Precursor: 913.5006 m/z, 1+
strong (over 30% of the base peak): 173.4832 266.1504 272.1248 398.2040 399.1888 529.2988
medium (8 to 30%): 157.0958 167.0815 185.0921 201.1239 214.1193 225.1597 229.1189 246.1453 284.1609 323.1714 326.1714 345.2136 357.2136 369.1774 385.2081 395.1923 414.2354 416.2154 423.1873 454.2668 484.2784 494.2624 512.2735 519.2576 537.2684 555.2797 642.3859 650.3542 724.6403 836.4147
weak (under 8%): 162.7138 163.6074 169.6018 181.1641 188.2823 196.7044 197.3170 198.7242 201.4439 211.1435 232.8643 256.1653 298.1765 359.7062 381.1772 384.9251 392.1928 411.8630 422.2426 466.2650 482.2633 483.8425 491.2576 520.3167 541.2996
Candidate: GVDLPSVNL
Conf.: near certain, 99%
Modified residues: none | Elemental formula: C40H68N10O14 | Matched intensity: 49% | Bond coverage: 6 of 8 | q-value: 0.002 | Protein match: Neuroblast differentiation-associated protein AHNAK (AHNAK, Q09666) | Location: 5284-5292 | Residues the ladder does not order: G1-V2, N8-L9
Peak assignments: y2+ = 246.1453, y3+ = 345.2136, y5+ = 529.2988, y6+ = 642.3859, b2+ = 157.0958, b3+ = 272.1248, b4+ = 385.2081, b5+ = 482.2633, y4-H2O+ = 414.2354, y5-NH3+ = 512.2735, b7-H2O+ = 650.3542, a4+ = 357.2136, a5+ = 454.2668, int. PSV-H2O = 266.1504, int. PSV = 284.1609, int. LPS = 298.1765, int. DLP = 326.1714, int. PSVN = 398.2040

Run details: Sample origin: Homo sapiens. Recorded for this sample: run type: fraction series; strain: SK-N-MC expressing HLA-A*02:01; material: cells; health: Ewing sarcoma; treatment: untreated; extract: HLA class I peptides (bb7.2 immunoprecipitation); fraction: 3. Peptides analyzed as is, no protease digest. The instrument was Orbitrap Fusion.